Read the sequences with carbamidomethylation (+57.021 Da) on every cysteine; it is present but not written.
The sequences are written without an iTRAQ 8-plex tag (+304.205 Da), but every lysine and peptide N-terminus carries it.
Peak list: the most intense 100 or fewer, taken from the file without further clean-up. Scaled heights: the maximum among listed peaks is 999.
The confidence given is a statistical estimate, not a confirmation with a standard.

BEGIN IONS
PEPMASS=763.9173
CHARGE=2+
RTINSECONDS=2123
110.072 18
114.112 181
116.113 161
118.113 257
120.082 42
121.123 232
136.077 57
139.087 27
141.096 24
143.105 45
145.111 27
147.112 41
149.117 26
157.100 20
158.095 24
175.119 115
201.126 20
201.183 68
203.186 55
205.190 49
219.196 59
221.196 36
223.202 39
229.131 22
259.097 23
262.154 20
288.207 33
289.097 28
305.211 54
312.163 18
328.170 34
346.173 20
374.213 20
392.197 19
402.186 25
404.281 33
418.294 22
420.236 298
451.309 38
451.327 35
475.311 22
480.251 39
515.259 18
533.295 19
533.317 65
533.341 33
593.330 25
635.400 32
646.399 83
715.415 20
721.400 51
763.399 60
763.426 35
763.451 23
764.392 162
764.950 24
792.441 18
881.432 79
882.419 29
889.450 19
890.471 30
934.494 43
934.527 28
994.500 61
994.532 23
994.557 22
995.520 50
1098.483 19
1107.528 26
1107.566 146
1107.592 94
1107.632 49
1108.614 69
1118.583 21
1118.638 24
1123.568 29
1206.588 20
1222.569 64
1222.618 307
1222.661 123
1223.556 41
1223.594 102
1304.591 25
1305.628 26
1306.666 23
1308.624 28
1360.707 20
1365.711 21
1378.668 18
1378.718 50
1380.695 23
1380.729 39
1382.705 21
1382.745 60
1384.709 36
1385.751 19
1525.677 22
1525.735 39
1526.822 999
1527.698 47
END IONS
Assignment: DIICQIAYAR
Confidence: very high, 99%
Theoretical neutral mass: 1525.8230 Da
Mass error: -1.9 ppm
Explained intensity: 49%
Protein: Large ribosomal subunit protein uL18 (RPL5, A0ABI7XNL3)
Taxon: Felis catus
Residues the ladder does not order: Y8-A9
Marked peaks:
175.12: y1
480.25: y4
593.33: y5
721.40: y6
881.43: y7
994.50: y8
1107.59: y9
420.24: b1
533.32: b2
646.40: b3
934.49: b5
1118.64: b7
158.10: y1-NH3
229.13: y2-NH3
392.20: y3-NH3
1526.82: prec
515.26: internal IICQ
136.08: imm(Y)
305.21: tag ion
114.11: reporter
116.11: reporter
118.11: reporter
121.12: reporter

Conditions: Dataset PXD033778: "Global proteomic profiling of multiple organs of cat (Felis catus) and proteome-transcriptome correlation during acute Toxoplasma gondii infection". Taxonomy: Felis catus. Experimental condition: time: 7 days post-infection. The protease here was trypsin. Tandem mass spectra were obtained on TripleTOF 5600.